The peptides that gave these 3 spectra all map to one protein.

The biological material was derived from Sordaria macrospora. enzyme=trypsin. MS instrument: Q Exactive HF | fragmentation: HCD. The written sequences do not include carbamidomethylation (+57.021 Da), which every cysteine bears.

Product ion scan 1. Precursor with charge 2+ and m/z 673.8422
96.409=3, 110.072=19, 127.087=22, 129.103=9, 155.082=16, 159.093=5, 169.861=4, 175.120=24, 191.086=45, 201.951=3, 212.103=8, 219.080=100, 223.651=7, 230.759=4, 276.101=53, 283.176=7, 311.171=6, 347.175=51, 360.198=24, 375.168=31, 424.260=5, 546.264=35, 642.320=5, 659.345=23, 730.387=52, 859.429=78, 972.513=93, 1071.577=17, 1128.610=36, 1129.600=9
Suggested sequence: M(ox)AGVIEALGEGQR
Posterior probability: 99%
Runners-up: n/a
Peak annotations: 219.080: b2 | 972.513: y9 | 859.429: y8 | 276.101: b3 | 730.387: y7 | 347.175: a4 | 191.086: a2 | 1128.610: y11 | 546.264: y5 | 375.168: b4 | 360.198: y3 | 175.120: y1 | 659.345: y6 | 1071.577: y10 | 155.082: b2-64 | 212.103: b3-64 | 311.171: b4-64 | 642.320: y6-17

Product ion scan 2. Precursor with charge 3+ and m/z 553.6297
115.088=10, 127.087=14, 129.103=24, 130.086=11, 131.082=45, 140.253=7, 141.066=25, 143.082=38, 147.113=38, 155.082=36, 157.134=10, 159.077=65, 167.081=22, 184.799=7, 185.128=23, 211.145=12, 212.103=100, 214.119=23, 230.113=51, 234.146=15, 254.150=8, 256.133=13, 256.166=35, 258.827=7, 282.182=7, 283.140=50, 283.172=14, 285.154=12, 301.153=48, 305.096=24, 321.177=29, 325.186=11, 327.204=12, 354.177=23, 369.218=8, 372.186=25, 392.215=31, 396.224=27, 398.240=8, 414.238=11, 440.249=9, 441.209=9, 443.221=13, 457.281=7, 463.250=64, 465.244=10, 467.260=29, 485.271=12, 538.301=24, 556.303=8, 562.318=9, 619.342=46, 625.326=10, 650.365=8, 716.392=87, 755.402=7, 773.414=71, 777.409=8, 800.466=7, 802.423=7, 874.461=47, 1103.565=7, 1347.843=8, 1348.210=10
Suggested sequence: ASAAALAASATGPGVAASSK
Posterior probability: 99%
Runners-up: n/a
Peak annotations: 212.103: b3-18 | 716.392: y8 | 773.414: y9 | 159.077: b2 | 463.250: y5 | 230.113: b3 | 283.140: b4-18 | 301.153: b4 | 874.461: y10 | 619.342: y7 | 131.082: a2 | 143.082: internal-AA | 147.113: y1 | 155.082: internal-GP | 256.166: internal-AAL | 392.215: y4 | 467.260: b6-18 | 321.177: y3 | 396.224: internal-PGVAA | 141.066: b2-18 | 372.186: b5 | 129.103: y1-18 | 538.301: b7-18 | 185.128: internal-AL | 214.119: internal-AAA | 354.177: b5-18 | 234.146: y2 | 127.087: internal-GP-28 | 485.271: b6 | 327.204: internal-AAAL | 325.186: internal-PGVA | 130.086: y1-17 | 157.134: internal-AL-28 | 115.088: internal-AA-28 | 562.318: y6 | 556.303: b7 | 254.150: internal-PGV | 1103.565: y13 | 755.402: y9-18

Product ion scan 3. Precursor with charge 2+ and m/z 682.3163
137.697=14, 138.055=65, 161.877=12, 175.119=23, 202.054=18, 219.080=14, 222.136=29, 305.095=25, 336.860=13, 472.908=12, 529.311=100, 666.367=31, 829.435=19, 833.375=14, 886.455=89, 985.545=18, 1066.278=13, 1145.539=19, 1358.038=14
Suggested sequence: AM(ox)CVGYHPGTVR
Posterior probability: 99%
Runners-up: n/a
Peak annotations: 529.311: y5 | 886.455: y8 | 666.367: y6 | 175.119: y1 | 1145.539: y10 | 829.435: y7 | 219.080: b2

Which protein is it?
Uncharacterized protein (SMACR_05203, A0A8S8ZNV6).

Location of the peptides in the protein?
ASAAALAASATGPGVAASSK (48-67), AMCVGYHPGTVR (338-349), MAGVIEALGEGQR (375-387).

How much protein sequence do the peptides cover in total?
Coverage: 45 of 400 residues, 11%.